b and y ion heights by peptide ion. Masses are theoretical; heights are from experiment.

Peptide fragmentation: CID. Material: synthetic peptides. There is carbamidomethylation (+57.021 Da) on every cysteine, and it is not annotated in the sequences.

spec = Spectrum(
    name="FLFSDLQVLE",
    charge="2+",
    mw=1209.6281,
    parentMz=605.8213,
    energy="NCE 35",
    mz_array=[261.145, 261.160, 360.213, 408.228, 488.271, 495.260, 601.356, 610.287, 716.383, 723.371, 803.415, 851.430, 950.483, 950.498, 1063.567, 1063.582],
    intensity_array=[44, 44, 32, 10, 52, 8, 1, 3, 9, 51, 24, 57, 100, 100, 83, 83],
    ion=["y2", "b2", "y3", "b3", "y4", "b4", "y5", "b5", "y6", "b6", "y7", "b7", "y8", "b8", "y9", "b9"]
)

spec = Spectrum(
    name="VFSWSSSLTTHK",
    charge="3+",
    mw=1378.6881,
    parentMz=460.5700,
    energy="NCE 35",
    mz_array=[147.113, 243.637, 247.144, 284.172, 300.179, 334.176, 343.695, 385.219, 387.211, 430.727, 486.267, 520.255, 523.767, 567.283, 599.351, 607.287, 617.299, 640.817, 686.383, 694.320, 773.415, 781.352, 860.447, 894.436, 1046.526],
    intensity_array=[1, 1, 10, 1, 1, 1, 1, 1, 1, 2, 2, 1, 4, 100, 1, 1, 1, 21, 1, 1, 1, 1, 1, 1, 1],
    ion=["y1", "y4++", "b2", "y2", "y5++", "b3", "y6++", "y3", "y7++", "y8++", "y4", "b4", "y9++", "y10++", "y5", "b5", "b11++", "y11++", "y6", "b6", "y7", "b7", "y8", "b8", "y9"]
)

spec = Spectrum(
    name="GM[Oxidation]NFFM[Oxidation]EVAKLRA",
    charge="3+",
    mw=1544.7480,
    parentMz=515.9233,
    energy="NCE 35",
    mz_array=[205.064, 244.171, 246.156, 279.690, 319.107, 329.224, 359.240, 393.745, 466.175, 467.263, 487.335, 540.797, 558.372, 594.265, 613.244, 614.331, 650.807, 657.441, 671.353, 728.857, 744.871, 760.279, 786.483, 889.322, 933.519, 988.390, 1059.427, 1080.587],
    intensity_array=[4, 1, 1, 1, 2, 1, 1, 2, 8, 14, 1, 29, 1, 1, 1, 20, 1, 1, 100, 1, 1, 1, 1, 1, 1, 1, 1, 1],
    ion=["b2", "y4++", "y2", "y5++", "b3", "y6++", "y3", "y7++", "b4", "y8++", "y4", "y9++", "y5", "b10++", "b5", "y10++", "b11++", "y6", "y11++", "b12++", "y12++", "b6", "y7", "b7", "y8", "b8", "b9", "y9"]
)

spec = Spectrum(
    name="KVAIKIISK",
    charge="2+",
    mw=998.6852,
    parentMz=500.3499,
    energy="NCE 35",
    mz_array=[147.113, 228.171, 234.145, 299.208, 327.239, 347.229, 351.250, 383.781, 386.768, 412.292, 427.297, 436.302, 460.313, 540.387, 588.408, 653.471, 701.492, 766.555, 772.529, 853.587, 871.598],
    intensity_array=[2, 9, 11, 3, 1, 10, 1, 5, 8, 8, 5, 66, 11, 6, 18, 6, 15, 16, 100, 20, 70],
    ion=["y1", "b2", "y2", "b3", "b6++", "y3", "y6++", "b7++", "y7++", "b4", "b8++", "y8++", "y4", "b5", "y5", "b6", "y6", "b7", "y7", "b8", "y8"]
)

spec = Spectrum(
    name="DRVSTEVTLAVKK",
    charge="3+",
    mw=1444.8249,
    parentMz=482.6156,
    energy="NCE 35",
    mz_array=[138.108, 147.113, 186.106, 223.160, 272.135, 275.208, 279.702, 280.145, 330.226, 371.204, 374.276, 379.760, 394.201, 444.282, 444.725, 445.313, 458.236, 501.267, 538.322, 558.397, 559.283, 586.320, 650.367, 659.445, 665.906, 688.326, 758.513, 787.394, 887.556, 888.442, 988.604, 1001.526, 1072.563, 1075.636, 1171.632],
    intensity_array=[1, 15, 1, 1, 4, 9, 8, 6, 19, 12, 22, 28, 8, 76, 82, 66, 20, 13, 23, 47, 25, 14, 95, 100, 10, 63, 11, 24, 1, 10, 1, 1, 2, 1, 5],
    ion=["y2++", "y1", "b3++", "y4++", "b2", "y2", "y5++", "b5++", "y6++", "b3", "y3", "y7++", "b7++", "y8++", "b8++", "y4", "b4", "b9++", "y10++", "y5", "b5", "b11++", "b12++", "y6", "y12++", "b6", "y7", "b7", "y8", "b8", "y9", "b9", "b10", "y10", "b11"]
)

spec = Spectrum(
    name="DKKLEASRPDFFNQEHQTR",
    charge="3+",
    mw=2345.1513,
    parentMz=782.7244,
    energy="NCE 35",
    mz_array=[243.158, 244.129, 271.146, 276.167, 335.667, 343.198, 372.224, 399.696, 404.225, 456.718, 485.308, 513.291, 530.252, 541.284, 570.804, 603.786, 614.351, 644.338, 661.300, 670.327, 685.388, 709.826, 717.872, 772.420, 774.894, 787.877, 798.385, 831.393, 838.923, 866.911, 903.444, 912.428, 928.521, 931.432, 971.974, 987.974, 1025.574, 1036.003, 1052.022, 1059.497, 1086.527, 1140.601, 1206.565, 1287.669, 1321.592, 1418.645, 1434.738, 1548.781, 1574.746, 1661.778, 1676.839, 1732.815, 1805.882],
    intensity_array=[1, 1, 1, 1, 1, 1, 2, 1, 1, 1, 4, 2, 1, 7, 6, 3, 2, 1, 1, 3, 2, 2, 3, 1, 1, 2, 2, 10, 1, 30, 6, 3, 2, 57, 2, 100, 1, 1, 45, 1, 2, 2, 9, 1, 1, 1, 1, 1, 1, 1, 1, 1, 1],
    ion=["b4++", "b2", "y4++", "y2", "y5++", "b6++", "b3", "y6++", "y3", "y7++", "b4", "b9++", "y8++", "y4", "b10++", "y9++", "b5", "b11++", "y10++", "y5", "b6", "y11++", "b12++", "b7", "b13++", "y12++", "y6", "y13++", "b14++", "y14++", "b15++", "y7", "b8", "y15++", "b16++", "y16++", "b9", "b17++", "y17++", "y8", "b18++", "b10", "y9", "b11", "y10", "y11", "b12", "b13", "y12", "y13", "b14", "y14", "b15"]
)

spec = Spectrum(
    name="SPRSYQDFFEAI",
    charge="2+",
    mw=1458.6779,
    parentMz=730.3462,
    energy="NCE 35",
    mz_array=[203.139, 332.182, 341.193, 360.177, 428.225, 479.250, 491.225, 564.759, 591.289, 626.318, 629.280, 638.304, 664.799, 686.830, 719.347, 741.345, 834.374, 869.404, 981.442, 1032.467, 1119.499, 1128.511, 1257.553, 1275.600, 1328.591],
    intensity_array=[1, 2, 3, 1, 1, 4, 2, 7, 8, 2, 47, 1, 100, 1, 7, 1, 6, 1, 16, 1, 1, 13, 11, 1, 3],
    ion=["y2", "y3", "b3", "b6++", "b4", "y4", "b8++", "b9++", "b5", "y5", "b10++", "y10++", "b11++", "y11++", "b6", "y6", "b7", "y7", "b8", "y8", "y9", "b9", "b10", "y10", "b11"]
)